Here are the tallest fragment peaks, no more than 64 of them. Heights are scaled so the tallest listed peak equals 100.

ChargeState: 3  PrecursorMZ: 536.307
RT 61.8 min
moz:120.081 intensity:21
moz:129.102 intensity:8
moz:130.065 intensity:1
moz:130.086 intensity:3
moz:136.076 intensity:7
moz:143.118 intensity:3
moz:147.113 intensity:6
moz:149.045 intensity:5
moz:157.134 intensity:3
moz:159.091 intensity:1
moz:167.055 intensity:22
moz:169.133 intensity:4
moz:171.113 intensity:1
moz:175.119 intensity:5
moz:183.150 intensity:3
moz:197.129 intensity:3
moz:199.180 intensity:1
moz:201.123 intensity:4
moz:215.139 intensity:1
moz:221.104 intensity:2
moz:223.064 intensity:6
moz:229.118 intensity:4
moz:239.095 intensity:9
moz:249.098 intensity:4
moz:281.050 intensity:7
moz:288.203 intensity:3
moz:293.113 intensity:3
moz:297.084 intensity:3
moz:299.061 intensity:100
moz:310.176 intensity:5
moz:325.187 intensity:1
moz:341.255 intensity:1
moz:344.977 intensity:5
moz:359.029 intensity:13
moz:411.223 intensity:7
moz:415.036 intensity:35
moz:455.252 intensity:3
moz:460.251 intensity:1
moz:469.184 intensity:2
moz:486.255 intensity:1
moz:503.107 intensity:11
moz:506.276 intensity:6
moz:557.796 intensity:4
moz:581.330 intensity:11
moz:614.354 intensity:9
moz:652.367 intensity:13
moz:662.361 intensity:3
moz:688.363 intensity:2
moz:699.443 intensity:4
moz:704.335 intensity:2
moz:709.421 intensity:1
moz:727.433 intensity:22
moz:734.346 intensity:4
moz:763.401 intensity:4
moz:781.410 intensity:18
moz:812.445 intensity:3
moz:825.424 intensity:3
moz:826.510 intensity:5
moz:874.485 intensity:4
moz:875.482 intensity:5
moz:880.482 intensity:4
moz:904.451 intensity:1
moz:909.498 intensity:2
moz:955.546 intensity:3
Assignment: KLVTDGLVEAGLTYK (confident, 99%)
Calculated mass: 1605.8978 Da
Share of listed intensity explained: 29%
Bond coverage: 9 of 14
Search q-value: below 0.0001
Measured neutral mass: 1605.899 Da
Residues whose order the peaks leave open: K1-V3, T4-G6, G11-L12
Explained peaks: 129.10 is y1-H2O, 130.09 is y1-NH3, 136.08 is imm. Y, 147.11 is y1, 310.18 is y2, 341.26 is b3, 411.22 is y3, 581.33 is y5, 614.35 is b6, 652.37 is y6, 699.44 is a7, 709.42 is b7-H2O, 727.43 is b7, 763.40 is y7-H2O, 781.41 is y7, 826.51 is b8, 880.48 is y8, 955.55 is b9

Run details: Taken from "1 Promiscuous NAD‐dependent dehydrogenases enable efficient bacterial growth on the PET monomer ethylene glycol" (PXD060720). Source species: Paracoccus denitrificans SD1. Experimental condition: material: cells. Enzymatic digestion was performed using trypsin. The instrument in this experiment was Orbitrap Exploris 480; ions were fragmented by HCD.